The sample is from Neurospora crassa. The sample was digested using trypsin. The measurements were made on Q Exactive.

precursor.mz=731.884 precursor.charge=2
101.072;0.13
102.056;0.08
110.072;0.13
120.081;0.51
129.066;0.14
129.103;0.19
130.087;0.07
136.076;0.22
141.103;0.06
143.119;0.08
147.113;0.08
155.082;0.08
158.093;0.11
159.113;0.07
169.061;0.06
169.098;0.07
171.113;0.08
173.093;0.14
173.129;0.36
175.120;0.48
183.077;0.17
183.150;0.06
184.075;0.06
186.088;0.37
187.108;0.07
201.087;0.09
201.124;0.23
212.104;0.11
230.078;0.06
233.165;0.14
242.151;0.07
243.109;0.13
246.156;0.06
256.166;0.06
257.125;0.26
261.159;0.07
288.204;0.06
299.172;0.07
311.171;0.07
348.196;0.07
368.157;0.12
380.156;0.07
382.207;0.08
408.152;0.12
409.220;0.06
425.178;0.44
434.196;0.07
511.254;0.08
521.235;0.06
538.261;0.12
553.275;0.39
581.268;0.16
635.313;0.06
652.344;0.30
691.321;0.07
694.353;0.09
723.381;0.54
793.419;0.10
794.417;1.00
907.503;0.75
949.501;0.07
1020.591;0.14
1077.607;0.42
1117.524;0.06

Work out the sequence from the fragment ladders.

The precursor sits at m/z 731.884 with charge 2+, so the neutral mass is 1461.753 Da.

y series from the C-terminal end, starting value H2O + H+ (19.018):
y1 175.120: +156.102 = R
y2 246.156: +71.036 = A
y3 409.220: +163.064 = Y
y5 553.275: +144.055 = a gap that fits G + S (order open)
y6 652.344: +99.069 = V
y7 723.381: +71.037 = A
y8 794.417: +71.036 = A
y9 907.503: +113.086 = L/I
y10 1020.591: +113.088 = L/I
y11 1077.607: +57.016 = G
What is left from the last y ion to MH+: 385.15 = a gap that this step does not resolve

The steps fix [385.15]GLLAAV[144.055]YAR, where a mass stands for residues that they leave open. Leu and Ile weigh the same, so both are written L.

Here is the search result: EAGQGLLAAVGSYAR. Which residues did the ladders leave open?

- EAGQ: calculated 385.160, observed 385.15
- GS: calculated 144.053, observed 144.055
The whole peptide comes to 1461.758 Da, against 1461.753 measured.

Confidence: 0.99
Peak assignments: immonium Q (101.072); a1 (102.056); internal-AG (129.066); immonium Y (136.076); internal-GL-28 (143.119); y1-17 (158.093); internal-GL (171.113); a2 (173.093); y1 (175.120); b2-18 (183.077); internal-GQ (186.088); b2 (201.087); internal-AAV (242.151); internal-GQG (243.109); y2 (246.156); internal-LAA (256.166); internal-AGQ (257.125); internal-QGL (299.172); b4-18 (368.157); y3 (409.220); b5-18 (425.178); b6-18 (538.261); y5 (553.275); y6-17 (635.313); y6 (652.344); y7 (723.381); b9-18 (793.419); y8 (794.417); y9 (907.503); y10 (1020.591); y11 (1077.607)